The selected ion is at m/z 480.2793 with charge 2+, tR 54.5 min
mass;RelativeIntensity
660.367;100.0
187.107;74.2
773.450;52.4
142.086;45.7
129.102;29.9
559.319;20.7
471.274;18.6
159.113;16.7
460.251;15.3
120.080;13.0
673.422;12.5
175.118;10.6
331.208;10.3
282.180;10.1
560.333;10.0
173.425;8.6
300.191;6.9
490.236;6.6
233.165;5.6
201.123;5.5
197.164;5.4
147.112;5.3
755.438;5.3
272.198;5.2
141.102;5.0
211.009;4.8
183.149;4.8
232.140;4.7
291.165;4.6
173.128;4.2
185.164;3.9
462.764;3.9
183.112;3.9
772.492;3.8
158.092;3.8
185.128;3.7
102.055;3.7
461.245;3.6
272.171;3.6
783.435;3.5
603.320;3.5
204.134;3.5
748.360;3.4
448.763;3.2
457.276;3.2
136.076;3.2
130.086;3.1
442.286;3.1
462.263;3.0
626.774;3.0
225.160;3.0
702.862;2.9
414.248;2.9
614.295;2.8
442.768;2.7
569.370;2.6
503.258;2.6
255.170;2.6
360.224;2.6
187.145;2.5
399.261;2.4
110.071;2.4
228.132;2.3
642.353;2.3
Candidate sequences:
- K(+58.01)LTVEVGR (prob. 75%)
Measured neutral mass: 958.544 Da
Peak identities:
  102.055 imm. E
  158.092 y1-NH3
  159.113 a1
  173.128 internal TV-CO
  175.118 y1
  183.112 internal TV-H2O
  201.123 internal TV
  232.140 y2
  272.198 a2
  282.180 b2-H2O
  300.191 b2
  331.208 y3
  460.251 y4
  471.274 prec-H2O^2
  559.319 y5
  642.353 y6-H2O
  660.367 y6
  755.438 y7-H2O
  773.450 y7

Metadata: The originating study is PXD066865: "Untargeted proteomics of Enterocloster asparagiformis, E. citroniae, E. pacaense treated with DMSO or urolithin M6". Sample conditions: material: cell lysate; treatment: vehicle (DMSO); time: 4 h. The proteins had been digested by trypsin. Acquisition instrument: Orbitrap Fusion.